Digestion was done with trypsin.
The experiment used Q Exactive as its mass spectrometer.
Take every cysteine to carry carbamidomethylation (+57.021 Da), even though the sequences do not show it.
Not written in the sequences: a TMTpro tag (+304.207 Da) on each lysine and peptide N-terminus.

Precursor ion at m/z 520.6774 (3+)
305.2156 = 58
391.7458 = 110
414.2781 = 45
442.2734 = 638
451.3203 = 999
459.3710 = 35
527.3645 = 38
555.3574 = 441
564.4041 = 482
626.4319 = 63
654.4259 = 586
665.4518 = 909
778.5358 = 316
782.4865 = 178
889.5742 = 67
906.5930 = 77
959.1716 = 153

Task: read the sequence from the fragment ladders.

Precursor record: m/z 520.6774 | charge 3+ | neutral mass 1559.010 Da.

y series, C-terminal end first, starting from the mass of water plus a proton (19.018):
y1 451.3203: +432.3025 = K(+304.21)
y2 564.4041: +113.0838 = L/I
y3 665.4518: +101.0477 = T
y4 778.5358: +113.0840 = L/I
y5 906.5930: +128.0572 = Q
From the final y ion to the whole peptide (MH+): 653.42 = residues left unassigned

The b ions, taken from the N-terminus, build up from a proton (1.007):
b1 442.2734: +441.2661 = H with the terminal +304.21
b2 555.3574: +113.0840 = L/I
b3 654.4259: +99.0685 = V
b4 782.4865: +128.0606 = Q

Assigned peptide HLVQITIK, theoretical mass 1559.006 Da. The masses do not tell L from I, so that choice is not read from the ladders.

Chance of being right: 99%
Fragment ions:
y1 451.32
y3 665.45
b1 442.27
b3 654.43
y2 564.40
b2 555.36
y4 778.54
b4 782.49
b4++ 391.75
y5 906.59
y5-NH3 889.57
a3 626.43
tag ion 305.22
a1 414.28
a2 527.36